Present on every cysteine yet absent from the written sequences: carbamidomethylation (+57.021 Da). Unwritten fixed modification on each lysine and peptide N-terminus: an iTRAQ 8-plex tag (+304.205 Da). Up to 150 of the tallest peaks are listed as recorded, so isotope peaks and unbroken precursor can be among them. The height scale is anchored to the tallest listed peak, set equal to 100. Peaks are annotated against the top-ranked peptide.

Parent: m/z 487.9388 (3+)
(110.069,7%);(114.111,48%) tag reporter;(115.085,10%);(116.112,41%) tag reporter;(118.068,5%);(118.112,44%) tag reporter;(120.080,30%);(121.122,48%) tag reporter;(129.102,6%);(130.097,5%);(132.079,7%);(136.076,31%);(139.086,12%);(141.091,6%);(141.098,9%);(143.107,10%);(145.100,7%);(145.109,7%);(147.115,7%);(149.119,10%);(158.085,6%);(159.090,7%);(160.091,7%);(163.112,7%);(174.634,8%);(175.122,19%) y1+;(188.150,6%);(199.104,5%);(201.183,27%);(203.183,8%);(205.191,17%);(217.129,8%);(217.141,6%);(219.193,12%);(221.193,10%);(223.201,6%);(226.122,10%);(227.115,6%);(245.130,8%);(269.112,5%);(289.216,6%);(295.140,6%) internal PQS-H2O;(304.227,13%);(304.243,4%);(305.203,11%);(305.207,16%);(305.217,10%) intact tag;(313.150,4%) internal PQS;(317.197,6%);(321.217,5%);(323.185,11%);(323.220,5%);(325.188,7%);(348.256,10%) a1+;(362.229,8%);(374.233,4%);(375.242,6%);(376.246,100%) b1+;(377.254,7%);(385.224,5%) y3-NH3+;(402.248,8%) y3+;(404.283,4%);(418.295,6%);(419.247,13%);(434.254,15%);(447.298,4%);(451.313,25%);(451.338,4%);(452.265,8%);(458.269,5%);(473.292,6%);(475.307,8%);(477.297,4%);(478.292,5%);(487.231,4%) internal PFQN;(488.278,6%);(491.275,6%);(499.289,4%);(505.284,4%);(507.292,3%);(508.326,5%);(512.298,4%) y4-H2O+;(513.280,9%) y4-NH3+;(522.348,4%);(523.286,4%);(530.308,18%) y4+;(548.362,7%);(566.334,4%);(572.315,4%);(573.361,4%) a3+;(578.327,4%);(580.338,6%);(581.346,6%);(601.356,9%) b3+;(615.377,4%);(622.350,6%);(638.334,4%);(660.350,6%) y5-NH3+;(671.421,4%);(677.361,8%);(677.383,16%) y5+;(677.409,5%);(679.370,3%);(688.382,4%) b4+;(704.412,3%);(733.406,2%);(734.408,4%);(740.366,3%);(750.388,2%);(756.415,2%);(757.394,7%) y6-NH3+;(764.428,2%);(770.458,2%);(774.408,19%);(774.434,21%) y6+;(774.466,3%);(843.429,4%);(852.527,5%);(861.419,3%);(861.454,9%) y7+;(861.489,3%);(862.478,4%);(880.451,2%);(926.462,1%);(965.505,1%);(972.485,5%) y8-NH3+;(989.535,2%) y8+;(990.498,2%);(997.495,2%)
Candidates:
1. APQSPFQNLR [99%]
Modifications: only the fixed ones
Monoisotopic mass: 1460.8043 Da
Explained intensity: 39%
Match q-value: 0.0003
Species: Felis catus

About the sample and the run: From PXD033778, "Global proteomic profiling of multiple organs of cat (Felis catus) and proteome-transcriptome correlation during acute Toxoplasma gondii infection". Material from Felis catus was analysed. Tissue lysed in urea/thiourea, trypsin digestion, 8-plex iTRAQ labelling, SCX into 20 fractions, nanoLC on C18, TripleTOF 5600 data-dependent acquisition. Conditions of this sample: time: 7 days post-infection. Peptides were generated by digestion with trypsin. The peptides were measured on TripleTOF 5600.